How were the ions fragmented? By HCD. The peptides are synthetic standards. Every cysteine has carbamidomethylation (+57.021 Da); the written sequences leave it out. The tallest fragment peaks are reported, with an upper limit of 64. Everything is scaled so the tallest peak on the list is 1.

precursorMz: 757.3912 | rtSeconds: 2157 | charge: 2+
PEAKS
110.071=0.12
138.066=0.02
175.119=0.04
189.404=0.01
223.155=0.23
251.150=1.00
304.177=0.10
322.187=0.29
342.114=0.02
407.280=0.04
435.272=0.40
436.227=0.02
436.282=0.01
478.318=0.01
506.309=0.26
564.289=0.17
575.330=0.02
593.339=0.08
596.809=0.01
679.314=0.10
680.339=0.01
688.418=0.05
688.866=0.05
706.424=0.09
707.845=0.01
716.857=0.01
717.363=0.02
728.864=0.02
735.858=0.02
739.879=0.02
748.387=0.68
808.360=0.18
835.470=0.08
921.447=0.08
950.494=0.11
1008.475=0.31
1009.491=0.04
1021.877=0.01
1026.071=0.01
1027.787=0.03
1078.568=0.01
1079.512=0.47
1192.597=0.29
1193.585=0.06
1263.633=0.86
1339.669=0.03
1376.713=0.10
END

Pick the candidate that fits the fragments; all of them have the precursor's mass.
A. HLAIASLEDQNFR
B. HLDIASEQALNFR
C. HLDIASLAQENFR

Which one? A, HLAIASLEDQNFR.

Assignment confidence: 99%
Labelled peaks: b2 (251.15) | y11 (1263.63) | precursor-H2O^2+ (748.39) | y9 (1079.51) | b4 (435.27) | y8 (1008.48) | b11 (1192.60) | b3 (322.19) | b5 (506.31) | a2 (223.16) | y6 (808.36) | y4 (564.29) | imm. H (110.07) | b9 (950.49) | y5 (679.31) | b3-H2O (304.18) | y12 (1376.71) | b7 (706.42) | y7 (921.45) | b8 (835.47) | b6 (593.34) | y12^2+ (688.87) | b7-H2O (688.42) | y1 (175.12) | a4 (407.28) | b12 (1339.67) | b6-H2O (575.33) | y3 (436.23)